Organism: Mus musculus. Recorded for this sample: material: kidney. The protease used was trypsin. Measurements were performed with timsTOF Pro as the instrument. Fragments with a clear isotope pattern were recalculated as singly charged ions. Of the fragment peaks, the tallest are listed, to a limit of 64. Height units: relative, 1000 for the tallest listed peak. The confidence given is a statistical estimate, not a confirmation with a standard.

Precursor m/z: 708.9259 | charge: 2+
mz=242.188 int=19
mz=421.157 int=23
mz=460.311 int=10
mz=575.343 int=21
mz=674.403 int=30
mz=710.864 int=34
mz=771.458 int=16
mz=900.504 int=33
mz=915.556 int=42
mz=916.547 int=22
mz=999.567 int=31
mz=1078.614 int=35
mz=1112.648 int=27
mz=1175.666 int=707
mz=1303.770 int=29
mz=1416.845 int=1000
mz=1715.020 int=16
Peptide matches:
1) LKPYGALVDK[hydroxyisobutyryl]VK | fairly confident, 85%
2) LKPYGALVDKVK[hydroxyisobutyryl] | doubtful, 5%
Modifications: hydroxyisobutyrylation on K10; Precursor error: -1.1 ppm; Bond coverage: 7 of 11; Protein match: Collagen alpha-1(VI) chain (Col6a1, Q04857); Taxon: Mus musculus; Order not shown by the fragments: G5-L7, K10-K12
Fragment annotation (first sequence): [(242.19, "b2"), (460.31, "y3"), (575.34, "y4"), (674.40, "y5"), (915.56, "y8"), (1078.61, "y9"), (1175.67, "y10"), (1303.77, "y11"), (1416.85, "precursor")]